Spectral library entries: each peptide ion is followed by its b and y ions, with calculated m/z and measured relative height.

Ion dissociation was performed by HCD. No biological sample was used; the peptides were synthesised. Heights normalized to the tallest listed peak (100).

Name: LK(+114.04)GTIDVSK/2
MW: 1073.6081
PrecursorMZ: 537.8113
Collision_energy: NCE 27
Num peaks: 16
147.113 8 y1
234.145 18 y2
333.213 15 y3
356.229 21 b2
413.251 2 b3
448.240 6 y4
481.269 39 y8^2
514.298 3 b4
561.324 4 y5
627.382 3 b5
662.372 5 y6
719.393 100 y7
742.409 11 b6
841.478 8 b7
928.510 4 b8
961.531 8 y8

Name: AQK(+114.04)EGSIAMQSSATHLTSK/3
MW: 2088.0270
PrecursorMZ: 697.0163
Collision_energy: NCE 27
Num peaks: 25
147.113 13 y1
200.103 52 b2
335.193 15 y3
442.241 39 b3
466.246 14 y9^2
530.275 29 y10^2
571.283 22 b4
585.336 25 y5
595.795 27 y11^2
623.298 18 b11^2
631.314 17 y12^2
686.383 17 y6
757.420 33 y7
759.883 45 y15^2
821.386 22 b15^2
824.404 49 y16^2
828.421 29 b7
844.452 52 y8
899.458 50 b8
931.484 99 y9
945.473 100 y17^2
1030.499 32 b9
1059.543 78 y10
1190.583 18 y11
1261.620 17 y12

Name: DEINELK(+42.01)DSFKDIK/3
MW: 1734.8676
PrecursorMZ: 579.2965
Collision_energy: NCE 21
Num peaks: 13
147.113 1 y1
245.077 34 b2
260.197 12 y2
358.161 6 b3
426.727 2 y7^2
511.779 5 y8^2
568.322 12 y9^2
601.246 2 b5
632.843 12 y10^2
689.864 84 y11^2
738.846 7 b12^2
746.406 100 y12^2
852.446 1 y7

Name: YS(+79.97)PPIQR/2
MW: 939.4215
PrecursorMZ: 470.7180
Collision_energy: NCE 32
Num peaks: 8
175.119 10 y1
257.161 5 y4^2
303.178 4 y2
305.687 31 y5^2
331.069 5 b2
416.262 5 y3
513.314 100 y4
610.367 32 y5

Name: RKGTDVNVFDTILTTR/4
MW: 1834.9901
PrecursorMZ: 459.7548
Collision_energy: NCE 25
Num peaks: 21
175.119 3 y1
189.111 1 y3^2
245.653 9 y4^2
276.167 6 y2
302.195 2 y5^2
377.214 45 y3
386.209 6 b7^2
411.879 6 b11^3
435.743 23 b8^2
490.298 100 y4
509.277 8 b9^2
558.299 3 b5
566.791 38 b10^2
617.315 40 b11^2
657.368 2 b6
673.857 6 b12^2
704.430 4 y6
771.411 4 b7
819.457 4 y7
870.479 4 b8
1017.548 1 b9

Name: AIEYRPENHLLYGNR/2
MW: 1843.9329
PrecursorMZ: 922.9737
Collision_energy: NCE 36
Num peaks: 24
175.119 31 y1
185.128 38 b2
289.162 6 y2
314.171 22 b3
346.183 11 y3
509.247 21 y4
555.770 48 b9^2
606.810 27 y10^2
612.312 31 b10^2
622.331 15 y5
633.336 20 b5
668.854 14 b11^2
735.415 15 y6
766.392 82 y12^2
830.913 6 y13^2
859.431 17 b7
872.474 17 y7
973.474 34 b8
986.517 26 y8
1110.533 19 b9
1212.612 100 y10
1223.617 9 b10
1336.701 9 b11
1670.828 6 b14